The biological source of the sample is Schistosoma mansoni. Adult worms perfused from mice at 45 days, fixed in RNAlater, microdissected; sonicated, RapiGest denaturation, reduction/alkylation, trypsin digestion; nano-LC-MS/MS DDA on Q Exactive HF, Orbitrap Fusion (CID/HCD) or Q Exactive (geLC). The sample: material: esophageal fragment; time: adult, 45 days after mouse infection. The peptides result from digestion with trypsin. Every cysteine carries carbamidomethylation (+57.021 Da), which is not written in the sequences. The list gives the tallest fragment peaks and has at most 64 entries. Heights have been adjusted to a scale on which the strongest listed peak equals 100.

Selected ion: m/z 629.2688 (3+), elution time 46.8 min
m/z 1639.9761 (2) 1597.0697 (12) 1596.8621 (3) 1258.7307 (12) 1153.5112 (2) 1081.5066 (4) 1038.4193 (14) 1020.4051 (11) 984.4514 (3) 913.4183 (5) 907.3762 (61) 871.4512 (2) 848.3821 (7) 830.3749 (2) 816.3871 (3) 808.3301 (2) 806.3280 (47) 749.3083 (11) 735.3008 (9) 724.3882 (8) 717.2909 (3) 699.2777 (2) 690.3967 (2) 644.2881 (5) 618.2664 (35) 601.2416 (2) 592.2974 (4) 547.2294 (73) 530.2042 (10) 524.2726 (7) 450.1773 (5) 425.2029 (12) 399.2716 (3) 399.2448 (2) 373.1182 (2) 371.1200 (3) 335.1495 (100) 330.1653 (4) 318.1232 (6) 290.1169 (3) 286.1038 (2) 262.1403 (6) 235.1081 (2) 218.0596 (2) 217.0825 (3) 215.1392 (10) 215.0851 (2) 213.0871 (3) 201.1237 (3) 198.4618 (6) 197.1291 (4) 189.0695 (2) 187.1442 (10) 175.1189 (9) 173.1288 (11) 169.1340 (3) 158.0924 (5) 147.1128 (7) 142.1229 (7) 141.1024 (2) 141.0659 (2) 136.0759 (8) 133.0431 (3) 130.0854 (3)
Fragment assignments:
133.0431: imm. C(cam)
158.0924: y1-NH3+
175.1189: y1+
187.1442: a2+
189.0695: int. GM
197.1291: b2-H2O+
213.0871: int. PD
215.1392: b2+
217.0825: int. TD
218.0596: int. GC
290.1169: int. MTG
318.1232: y2-NH3+
330.1653: b3+
335.1495: y2+
373.1182: int. PDC
450.1773: y3+
530.2042: y4-NH3+
547.2294: y4+
601.2416: y5-NH3+
618.2664: y5+
717.2909: b7-H2O+
735.3008: b7+
749.3083: y6+
806.3280: y7+
830.3749: b8-H2O+
848.3821: b8+
907.3762: y8+
1020.4051: y9-H2O+
1038.4193: y9+
Top candidate: LTDSTGCIMTGMAPDCR 99%
PTMs: only the fixed ones
Formula: C73H124N22O28S4
Calculated mass: 1884.7838 Da
Error: +0.4 ppm
Bonds covered: 12 of 16
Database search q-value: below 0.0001
From protein: Proteasome subunit alpha type-6 (A0A3Q0KVA6)
Position in protein: 73-89
Species: Schistosoma mansoni